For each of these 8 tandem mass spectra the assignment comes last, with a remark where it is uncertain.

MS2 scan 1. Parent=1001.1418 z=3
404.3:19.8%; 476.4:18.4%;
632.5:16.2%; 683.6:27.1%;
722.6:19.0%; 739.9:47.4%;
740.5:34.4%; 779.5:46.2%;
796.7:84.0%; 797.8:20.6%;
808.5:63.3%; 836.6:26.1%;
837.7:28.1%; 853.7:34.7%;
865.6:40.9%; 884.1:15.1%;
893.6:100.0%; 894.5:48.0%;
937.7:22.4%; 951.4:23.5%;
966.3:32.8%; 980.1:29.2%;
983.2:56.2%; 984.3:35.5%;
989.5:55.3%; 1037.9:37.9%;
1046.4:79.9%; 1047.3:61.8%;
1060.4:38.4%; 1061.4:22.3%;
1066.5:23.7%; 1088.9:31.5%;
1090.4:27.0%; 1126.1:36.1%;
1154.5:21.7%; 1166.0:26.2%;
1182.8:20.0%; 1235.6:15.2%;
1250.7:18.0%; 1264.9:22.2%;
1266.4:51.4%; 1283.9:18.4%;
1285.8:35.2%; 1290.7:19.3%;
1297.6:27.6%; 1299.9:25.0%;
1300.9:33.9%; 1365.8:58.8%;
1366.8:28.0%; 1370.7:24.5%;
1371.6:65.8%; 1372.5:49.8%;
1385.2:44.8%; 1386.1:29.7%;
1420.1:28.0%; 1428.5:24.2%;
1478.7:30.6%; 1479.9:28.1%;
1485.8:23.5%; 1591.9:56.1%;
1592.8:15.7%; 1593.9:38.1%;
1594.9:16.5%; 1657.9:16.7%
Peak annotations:
- 404.3: y4+
- 476.4: b4+
- 683.6: b13++
- 739.9: b14++
- 796.7: b15++
- 808.5: y8+
- 865.6: y9+
- 1088.9: b21-H2O++
- 1126.1: b22++
- 1182.8: y12+
- 1290.7: b25-H2O++
- 1297.6: y13+
- 1299.9: b25++
- 1365.8: b13+
- 1366.8: b13+ isotope
- 1370.7: y27++
- 1428.5: b28++
- 1478.7: b14+
- 1479.9: b14+ isotope
- 1591.9: b15+
- 1592.8: b15+ isotope
Interpretation: NM(ox)ITGTSQADC(cam)AVLIIDS(fo)TTGGFEAGISK (very low, 15%); else NM(ox)ITGTSQADC(cam)AVLIIDST(fo)TGGFEAGISK (very low, 10%); else NM(ox)ITGTSQADC(cam)AVLIIDSTTGGFEAGIS(fo)K (very low, 5%)
The doubt is over which residue is modified.

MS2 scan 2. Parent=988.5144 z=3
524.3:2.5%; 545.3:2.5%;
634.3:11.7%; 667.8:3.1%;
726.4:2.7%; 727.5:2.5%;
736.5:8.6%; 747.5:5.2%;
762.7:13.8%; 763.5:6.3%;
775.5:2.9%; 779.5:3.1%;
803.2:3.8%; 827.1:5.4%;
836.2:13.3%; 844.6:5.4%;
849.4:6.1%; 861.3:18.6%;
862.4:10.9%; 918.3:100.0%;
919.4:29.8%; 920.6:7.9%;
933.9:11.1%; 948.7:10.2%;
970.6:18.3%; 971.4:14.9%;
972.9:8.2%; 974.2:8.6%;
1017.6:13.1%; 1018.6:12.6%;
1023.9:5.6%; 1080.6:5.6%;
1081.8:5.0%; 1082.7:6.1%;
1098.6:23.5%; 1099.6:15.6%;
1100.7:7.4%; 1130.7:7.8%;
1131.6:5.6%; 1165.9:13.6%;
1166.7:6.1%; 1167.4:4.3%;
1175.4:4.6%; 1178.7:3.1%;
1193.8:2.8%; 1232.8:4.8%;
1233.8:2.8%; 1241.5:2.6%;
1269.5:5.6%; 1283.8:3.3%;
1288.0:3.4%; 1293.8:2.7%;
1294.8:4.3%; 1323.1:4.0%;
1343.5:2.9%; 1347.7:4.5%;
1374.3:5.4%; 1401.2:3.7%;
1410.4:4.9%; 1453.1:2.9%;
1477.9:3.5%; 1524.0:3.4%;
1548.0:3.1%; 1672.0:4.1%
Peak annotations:
- 634.3: y6+
- 726.4: b7+
- 762.7: b14++
- 836.2: b15++
- 861.3: y8+
- 862.4: y8+ isotope
- 918.3: y9+
- 919.4: y9+ isotope
- 933.9: y17++
- 974.2: b17++
- 1017.6: y10+
- 1080.6: b10-H2O+
- 1098.6: b10+
- 1099.6: b10+ isotope
- 1130.7: y11+
- 1131.6: y11+ isotope
- 1165.9: b21++
- 1293.8: y12+
- 1524.0: b14+
Interpretation: LILSGELD(cam)SLPEQAFYLVGNIDEATAK (very low, 20%); else (cam)-LILSGELDSLPEQAFYLVGNIDEATAK (very low, 5%); else LILSGE(cam)LDSLPEQAFYLVGNIDEATAK (very low, 5%)
The doubt is over which residue is modified.

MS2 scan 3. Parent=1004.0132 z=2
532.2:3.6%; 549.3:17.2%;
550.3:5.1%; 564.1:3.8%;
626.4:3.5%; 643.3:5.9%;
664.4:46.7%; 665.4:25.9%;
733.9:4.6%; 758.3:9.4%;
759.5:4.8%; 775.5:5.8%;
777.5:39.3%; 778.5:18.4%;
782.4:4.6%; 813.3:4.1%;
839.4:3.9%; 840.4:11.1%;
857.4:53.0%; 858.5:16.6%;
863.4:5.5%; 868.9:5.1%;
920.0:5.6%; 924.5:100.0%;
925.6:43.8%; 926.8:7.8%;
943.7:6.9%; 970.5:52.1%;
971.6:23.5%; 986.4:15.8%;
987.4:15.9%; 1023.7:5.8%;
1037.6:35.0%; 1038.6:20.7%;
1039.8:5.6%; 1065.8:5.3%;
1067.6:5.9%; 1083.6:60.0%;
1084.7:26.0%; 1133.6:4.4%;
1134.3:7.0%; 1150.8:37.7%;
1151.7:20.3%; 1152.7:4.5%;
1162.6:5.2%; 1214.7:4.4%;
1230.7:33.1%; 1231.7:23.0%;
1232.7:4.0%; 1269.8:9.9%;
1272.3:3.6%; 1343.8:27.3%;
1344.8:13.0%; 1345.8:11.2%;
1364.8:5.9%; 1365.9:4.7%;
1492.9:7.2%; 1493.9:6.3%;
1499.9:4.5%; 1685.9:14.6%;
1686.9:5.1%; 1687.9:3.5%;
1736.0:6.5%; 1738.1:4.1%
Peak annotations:
- 549.3: y4+
- 550.3: y4+ isotope
- 626.4: b5-NH3+
- 643.3: b5+
- 664.4: y5+
- 665.4: y5+ isotope
- 758.3: b6+
- 777.5: y6+
- 778.5: y6+ isotope
- 839.4: b7-H2O+
- 840.4: b7-NH3+
- 857.4: b7+
- 858.5: b7+ isotope
- 924.5: y7+
- 925.6: y7+ isotope
- 970.5: b8+
- 971.6: b8+ isotope
- 1037.6: y8+
- 1038.6: y8+ isotope
- 1083.6: b9+
- 1084.7: b9+ isotope
- 1133.6: y9-NH3+
- 1150.8: y9+
- 1151.7: y9+ isotope
- 1230.7: b10+
- 1343.8: b11+
- 1344.8: b11+ isotope
- 1364.8: y11+
- 1365.9: y11+ isotope
- 1492.9: y12+
- 1493.9: y12+ isotope
- 1685.9: b14+
- 1686.9: b14+ isotope
- 1736.0: y14+
Interpretation: (cam)-DVNEQDVLLFIDNIFR (moderate, 65%); else D(cam)VNEQDVLLFIDNIFR (very low, 5%)
The doubt is over which residue is modified.

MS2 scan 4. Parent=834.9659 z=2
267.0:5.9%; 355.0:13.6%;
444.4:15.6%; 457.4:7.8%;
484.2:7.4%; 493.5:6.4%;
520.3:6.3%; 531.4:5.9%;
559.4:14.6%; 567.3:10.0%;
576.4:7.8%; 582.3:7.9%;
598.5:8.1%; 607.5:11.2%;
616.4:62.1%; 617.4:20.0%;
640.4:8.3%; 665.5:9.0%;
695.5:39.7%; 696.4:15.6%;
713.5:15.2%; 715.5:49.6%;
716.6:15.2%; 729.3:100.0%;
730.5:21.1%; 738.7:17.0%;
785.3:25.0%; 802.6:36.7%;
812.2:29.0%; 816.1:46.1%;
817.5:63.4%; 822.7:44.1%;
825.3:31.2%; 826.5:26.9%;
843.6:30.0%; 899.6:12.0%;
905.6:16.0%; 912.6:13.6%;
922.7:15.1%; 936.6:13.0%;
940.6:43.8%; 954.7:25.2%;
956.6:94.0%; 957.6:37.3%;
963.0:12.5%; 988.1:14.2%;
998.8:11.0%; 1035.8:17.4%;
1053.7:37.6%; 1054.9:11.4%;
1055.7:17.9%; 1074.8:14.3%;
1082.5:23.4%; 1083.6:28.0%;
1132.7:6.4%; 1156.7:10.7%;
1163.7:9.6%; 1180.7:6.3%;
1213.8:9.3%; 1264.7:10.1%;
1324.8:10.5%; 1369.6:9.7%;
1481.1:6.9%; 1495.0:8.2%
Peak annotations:
- 444.4: y4+
- 559.4: y5+
- 598.5: y6-H2O+ or y12-H2O++
- 607.5: y12++
- 616.4: y6+
- 617.4: y6+ isotope
- 695.5: b7-H2O+
- 713.5: b7+
- 715.5: y7+
- 716.6: y7+ isotope
- 843.6: y8+
- 936.6: b9-H2O+
- 954.7: b9+
- 956.6: y9+
- 957.6: y9+ isotope
- 1053.7: b10+
- 1054.9: b10+ isotope
- 1055.7: y10+
- 1156.7: y11+
- 1213.8: y12+
- 1264.7: b13-H2O+
- 1495.0: b15+
Interpretation: (fo)-IVNTGTVLQVGDGIVR (moderate, 65%); else IVNT(fo)GTVLQVGDGIVR (very low, 20%)
The doubt is over which residue is modified.

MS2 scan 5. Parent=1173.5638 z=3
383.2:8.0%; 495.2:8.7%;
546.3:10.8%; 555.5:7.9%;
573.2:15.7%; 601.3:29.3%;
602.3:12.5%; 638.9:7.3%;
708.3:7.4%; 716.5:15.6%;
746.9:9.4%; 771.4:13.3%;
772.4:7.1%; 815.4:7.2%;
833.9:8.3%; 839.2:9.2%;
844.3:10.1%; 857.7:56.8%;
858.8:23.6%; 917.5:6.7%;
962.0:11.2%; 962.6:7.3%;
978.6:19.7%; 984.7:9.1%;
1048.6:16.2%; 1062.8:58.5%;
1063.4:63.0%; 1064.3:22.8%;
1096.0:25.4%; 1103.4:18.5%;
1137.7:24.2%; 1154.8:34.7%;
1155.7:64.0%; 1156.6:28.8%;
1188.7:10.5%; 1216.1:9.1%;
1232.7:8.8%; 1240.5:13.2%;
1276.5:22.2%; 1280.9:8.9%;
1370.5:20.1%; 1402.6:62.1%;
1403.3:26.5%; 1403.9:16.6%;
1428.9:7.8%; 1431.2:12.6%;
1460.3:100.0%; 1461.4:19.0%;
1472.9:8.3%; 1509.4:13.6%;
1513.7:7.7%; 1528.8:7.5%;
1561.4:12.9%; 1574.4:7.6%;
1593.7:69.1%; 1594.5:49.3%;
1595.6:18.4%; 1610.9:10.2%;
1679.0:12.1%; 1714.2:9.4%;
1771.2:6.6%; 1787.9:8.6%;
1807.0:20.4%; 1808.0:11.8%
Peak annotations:
- 601.3: b6+
- 602.3: b6+ isotope
- 638.9: y10++
- 716.5: b7+
- 857.7: y14++
- 1062.8: y28+++
- 1063.4: b20-H2O++
- 1154.8: y30+++
- 1276.5: y10+
- 1402.6: y24++
- 1509.4: y26++
- 1513.7: b27-H2O++
- 1593.7: y28++
- 1787.9: b17-H2O+
Interpretation: GIYPAVDPLDSTSTM(ox)LQPQIVGEEH(cam)YETAQR (very low, 10%); else GIYPAVDPLDSTSTM(ox)LQPQIVGEE(cam)HYETAQR (very low, 10%); else GIYPAVDPLDSTSTM(ox)LQPQIVGE(cam)EHYETAQR (very low, 10%); else GIYPAVDPLDSTSTM(ox)LQPQIVGEEHYE(cam)TAQR (very low, 10%)
The doubt is over which residue is modified.

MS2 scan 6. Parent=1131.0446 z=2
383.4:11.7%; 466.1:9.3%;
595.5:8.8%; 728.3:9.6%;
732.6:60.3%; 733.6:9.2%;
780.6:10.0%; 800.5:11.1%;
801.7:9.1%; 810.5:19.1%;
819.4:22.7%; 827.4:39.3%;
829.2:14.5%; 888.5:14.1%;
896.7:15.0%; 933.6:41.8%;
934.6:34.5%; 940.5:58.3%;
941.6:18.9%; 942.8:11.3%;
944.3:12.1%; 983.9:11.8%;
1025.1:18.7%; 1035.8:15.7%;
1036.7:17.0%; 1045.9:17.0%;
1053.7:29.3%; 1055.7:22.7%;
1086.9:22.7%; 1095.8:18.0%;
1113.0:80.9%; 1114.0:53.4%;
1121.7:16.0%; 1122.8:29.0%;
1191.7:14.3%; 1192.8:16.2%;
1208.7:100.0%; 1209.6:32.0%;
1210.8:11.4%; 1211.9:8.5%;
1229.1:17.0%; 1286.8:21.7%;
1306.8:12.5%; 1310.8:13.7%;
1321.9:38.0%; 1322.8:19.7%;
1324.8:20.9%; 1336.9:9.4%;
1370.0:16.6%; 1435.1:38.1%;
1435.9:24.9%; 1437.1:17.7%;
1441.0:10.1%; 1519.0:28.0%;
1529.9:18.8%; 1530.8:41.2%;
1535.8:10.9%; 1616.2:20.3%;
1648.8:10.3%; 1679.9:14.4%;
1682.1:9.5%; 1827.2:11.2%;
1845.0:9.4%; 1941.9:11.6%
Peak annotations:
- 595.5: b5-H2O+
- 728.3: b6+
- 732.6: y7+
- 733.6: y7+ isotope
- 810.5: b7-NH3+
- 819.4: y8+
- 827.4: b7+
- 933.6: y9+
- 940.5: b8+
- 941.6: b8+ isotope
- 1035.8: b9-H2O+
- 1053.7: b9+
- 1121.7: y11+
- 1191.7: y12-NH3+
- 1208.7: y12+
- 1209.6: y12+ isotope
- 1310.8: b12-H2O+
- 1321.9: y13+
- 1322.8: y13+ isotope
- 1435.1: y14+
- 1435.9: y14+ isotope
- 1529.9: b14+
- 1648.8: y16+
- 1679.9: b16-H2O+
- 1845.0: b17+
Interpretation: (cam)-TSYGFDVLLSSTNSPAFNAGR (low, 50%)

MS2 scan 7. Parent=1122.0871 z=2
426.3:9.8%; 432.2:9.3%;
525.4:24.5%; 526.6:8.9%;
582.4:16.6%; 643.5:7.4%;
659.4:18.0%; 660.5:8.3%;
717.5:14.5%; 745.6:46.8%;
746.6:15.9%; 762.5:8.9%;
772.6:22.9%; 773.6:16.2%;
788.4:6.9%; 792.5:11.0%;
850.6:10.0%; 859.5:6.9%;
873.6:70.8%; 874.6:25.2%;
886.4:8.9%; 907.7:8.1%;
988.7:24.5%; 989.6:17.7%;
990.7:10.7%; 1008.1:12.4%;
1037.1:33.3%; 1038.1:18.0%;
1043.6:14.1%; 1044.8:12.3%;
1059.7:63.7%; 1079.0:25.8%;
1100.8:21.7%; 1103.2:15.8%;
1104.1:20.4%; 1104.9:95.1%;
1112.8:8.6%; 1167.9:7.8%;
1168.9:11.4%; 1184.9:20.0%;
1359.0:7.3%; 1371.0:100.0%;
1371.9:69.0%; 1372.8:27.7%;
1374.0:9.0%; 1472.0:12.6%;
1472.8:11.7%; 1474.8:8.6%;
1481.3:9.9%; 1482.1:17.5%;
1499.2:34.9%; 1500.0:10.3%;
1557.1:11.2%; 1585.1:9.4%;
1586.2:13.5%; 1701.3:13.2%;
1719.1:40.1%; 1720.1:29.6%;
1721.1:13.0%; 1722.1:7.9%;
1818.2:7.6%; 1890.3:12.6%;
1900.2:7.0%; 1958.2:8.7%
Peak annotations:
- 426.3: b4+
- 432.2: y3+
- 525.4: b5+
- 526.6: b5+ isotope
- 582.4: b6+
- 659.4: y6+
- 660.5: y6+ isotope
- 717.5: a7+
- 745.6: b7+
- 746.6: b7+ isotope
- 772.6: y7+
- 873.6: b8+
- 874.6: b8+ isotope
- 988.7: y9+
- 989.6: y9+ isotope
- 1037.1: y20++
- 1059.7: y10+
- 1167.9: b11-NH3+
- 1184.9: b11+
- 1371.0: y13+
- 1371.9: y13+ isotope
- 1472.0: b14+
- 1472.8: b14+ isotope
- 1585.1: b15+
- 1719.1: y16+
- 1720.1: y16+ isotope
- 1818.2: y17+
- 1958.2: y19-H2O+
Interpretation: (cam)-IPSAVGYQPTLATDLGGLQER (high, 90%)
Calculated mass: 2242.1594 Da
Precursor error: +0.1 ppm
Intensity explained: 57%

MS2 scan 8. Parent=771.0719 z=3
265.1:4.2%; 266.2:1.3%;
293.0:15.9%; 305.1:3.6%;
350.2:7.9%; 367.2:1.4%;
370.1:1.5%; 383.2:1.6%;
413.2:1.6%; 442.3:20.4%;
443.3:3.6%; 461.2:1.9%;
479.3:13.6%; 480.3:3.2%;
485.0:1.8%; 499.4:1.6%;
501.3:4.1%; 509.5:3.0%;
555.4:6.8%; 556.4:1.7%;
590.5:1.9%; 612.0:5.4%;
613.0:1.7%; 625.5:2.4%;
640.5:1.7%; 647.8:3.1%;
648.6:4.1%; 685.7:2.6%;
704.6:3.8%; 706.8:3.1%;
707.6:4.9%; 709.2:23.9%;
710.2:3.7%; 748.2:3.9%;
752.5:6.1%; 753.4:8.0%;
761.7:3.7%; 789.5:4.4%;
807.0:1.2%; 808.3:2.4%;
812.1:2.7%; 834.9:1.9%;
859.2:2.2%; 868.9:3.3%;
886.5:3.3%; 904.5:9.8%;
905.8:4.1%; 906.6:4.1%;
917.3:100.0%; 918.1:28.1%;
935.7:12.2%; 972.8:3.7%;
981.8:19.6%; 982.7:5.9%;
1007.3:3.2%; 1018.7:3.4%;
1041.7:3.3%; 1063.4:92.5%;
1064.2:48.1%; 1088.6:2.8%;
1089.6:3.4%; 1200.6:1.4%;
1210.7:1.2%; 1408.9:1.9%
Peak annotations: -
Interpretation: no reliable match

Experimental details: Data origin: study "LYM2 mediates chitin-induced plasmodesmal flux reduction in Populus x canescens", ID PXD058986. The sample originates from Populus tremula x Populus alba. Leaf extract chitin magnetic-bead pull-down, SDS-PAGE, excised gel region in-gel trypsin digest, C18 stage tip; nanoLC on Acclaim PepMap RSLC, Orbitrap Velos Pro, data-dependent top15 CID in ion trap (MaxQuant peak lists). The enzyme used for digestion was trypsin. Note that the instrument was LTQ Orbitrap Velos. Fragment masses are of low resolution, good to about 0.5 m/z.